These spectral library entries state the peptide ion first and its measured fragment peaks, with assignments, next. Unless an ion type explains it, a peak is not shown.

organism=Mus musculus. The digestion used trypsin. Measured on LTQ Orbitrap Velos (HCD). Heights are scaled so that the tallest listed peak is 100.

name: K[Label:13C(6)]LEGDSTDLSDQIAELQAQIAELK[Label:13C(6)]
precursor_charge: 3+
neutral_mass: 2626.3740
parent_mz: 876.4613
peaks:
  - [101.072, 25, "imm(Q)"]
  - [135.122, 67, "y1-H2O"]
  - [153.133, 45, "y1"]
  - [185.129, 22, "int(IA)"]
  - [200.103, 20, "int(QA)"]
  - [201.088, 36, "int(AE)"]
  - [203.067, 28, "int(DS)"]
  - [242.150, 27, "int(QI)"]
  - [244.093, 25, "int(DQ)"]
  - [248.207, 17, "b2"]
  - [266.217, 53, "y2"]
  - [313.187, 20, "int(QIA)"]
  - [314.171, 29, "int(IAE)"]
  - [331.125, 31, "int(SDQ)"]
  - [377.249, 53, "b3"]
  - [395.261, 33, "y3"]
  - [442.228, 20, "int(QIAE)"]
  - [466.296, 71, "y4"]
  - [549.298, 26, "b5"]
  - [579.381, 31, "y5"]
  - [584.278, 17, "b11^2"]
  - [639.301, 17, "b12-H2O^2"]
  - [648.310, 25, "b12^2"]
  - [707.442, 32, "y6"]
  - [737.377, 19, "b7"]
  - [778.477, 100, "y7"]
  - [852.403, 53, "b8"]
  - [889.511, 24, "y8-NH3"]
  - [906.535, 70, "y8"]
  - [965.485, 49, "b9"]
  - [1019.618, 43, "y9"]
  - [1052.518, 24, "b10"]
  - [1148.666, 41, "y10"]
  - [1167.541, 30, "b11"]
  - [1219.698, 56, "y11"]
  - [1295.605, 48, "b12"]
Confidence: fairly confident, 90%